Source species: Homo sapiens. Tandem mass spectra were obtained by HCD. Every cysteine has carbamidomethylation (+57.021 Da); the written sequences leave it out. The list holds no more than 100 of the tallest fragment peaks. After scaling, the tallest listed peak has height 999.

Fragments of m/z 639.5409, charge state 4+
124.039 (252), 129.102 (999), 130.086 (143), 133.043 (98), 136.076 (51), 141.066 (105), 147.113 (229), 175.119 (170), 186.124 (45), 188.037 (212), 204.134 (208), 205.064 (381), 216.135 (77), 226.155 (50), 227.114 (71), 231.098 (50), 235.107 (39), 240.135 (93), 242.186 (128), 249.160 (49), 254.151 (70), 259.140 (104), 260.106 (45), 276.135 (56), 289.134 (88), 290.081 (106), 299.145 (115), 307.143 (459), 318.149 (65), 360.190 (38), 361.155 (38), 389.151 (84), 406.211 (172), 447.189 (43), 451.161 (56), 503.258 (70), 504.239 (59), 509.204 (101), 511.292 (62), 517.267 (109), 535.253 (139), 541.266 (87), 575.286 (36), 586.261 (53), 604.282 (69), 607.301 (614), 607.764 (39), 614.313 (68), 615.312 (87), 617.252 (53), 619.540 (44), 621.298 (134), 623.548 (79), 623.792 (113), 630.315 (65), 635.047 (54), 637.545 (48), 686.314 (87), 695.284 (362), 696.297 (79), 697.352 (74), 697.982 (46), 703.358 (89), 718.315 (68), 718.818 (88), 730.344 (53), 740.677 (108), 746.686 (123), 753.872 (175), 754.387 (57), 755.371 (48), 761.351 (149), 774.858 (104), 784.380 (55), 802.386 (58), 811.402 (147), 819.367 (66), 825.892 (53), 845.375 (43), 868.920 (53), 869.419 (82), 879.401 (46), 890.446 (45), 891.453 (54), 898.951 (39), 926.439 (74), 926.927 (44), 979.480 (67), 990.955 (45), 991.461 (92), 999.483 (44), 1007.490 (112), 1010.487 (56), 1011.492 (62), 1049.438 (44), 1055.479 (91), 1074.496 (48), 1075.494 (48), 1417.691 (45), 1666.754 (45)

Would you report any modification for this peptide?
Yes, this peptide has oxidation on M2.

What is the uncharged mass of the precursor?
Evaluating 4 × (m/z − 1.00728) gives 2554.134 Da.

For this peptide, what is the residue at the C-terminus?
Lysine, written K.

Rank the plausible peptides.
GM[Oxidation]LKEEDDDTERLPSKCEVCK (0.99)

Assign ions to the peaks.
[(129.102, "y1-H2O"), (130.086, "y1-NH3"), (133.043, "immonium C(cam)"), (141.066, "b2-CH4SO"), (147.113, "y1"), (205.064, "b2"), (254.151, "b3-CH4SO"), (289.134, "y2-H2O"), (307.143, "y2"), (318.149, "b3"), (389.151, "CEV internal"), (406.211, "y3"), (447.189, "y7-NH3(2+)"), (504.239, "y8(2+)"), (511.292, "b5-CH4SO"), (535.253, "y4"), (541.266, "y13(3+)"), (575.286, "b5"), (623.548, "prec-CH4SO(4+)"), (630.315, "y10-NH3(2+)"), (635.047, "prec-H2O(4+)"), (686.314, "b6-H2O"), (695.284, "y5"), (703.358, "y11(2+)"), (718.315, "b12(2+)"), (718.818, "b12(2+) M+1"), (746.686, "y18(3+)"), (753.872, "y12(2+)"), (774.858, "b13(2+)"), (784.380, "y19(3+)"), (802.386, "y13-H2O(2+)"), (811.402, "y13(2+)"), (819.367, "b7"), (868.920, "y14(2+)"), (869.419, "y14(2+) M+1"), (990.955, "y16(2+)"), (991.461, "y16(2+) M+1"), (1007.490, "y8"), (1055.479, "y17(2+)"), (1075.494, "b18(2+)")]

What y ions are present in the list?
y1, y2, y3, y4, y5, y8, y11, y12, y13, y14, y16, y17, y18 and y19.

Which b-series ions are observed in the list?
b2, b3, b5, b7, b12, b13 and b18.

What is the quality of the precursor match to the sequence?
The calculated value is m/z 639.5410, and the resulting error is -0.2 ppm.

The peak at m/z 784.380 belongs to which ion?
The ion observed at m/z 784.380 is y19(3+). It represents the last 19 residues (LKEEDDDTERLPSKCEVCK), charge 3+.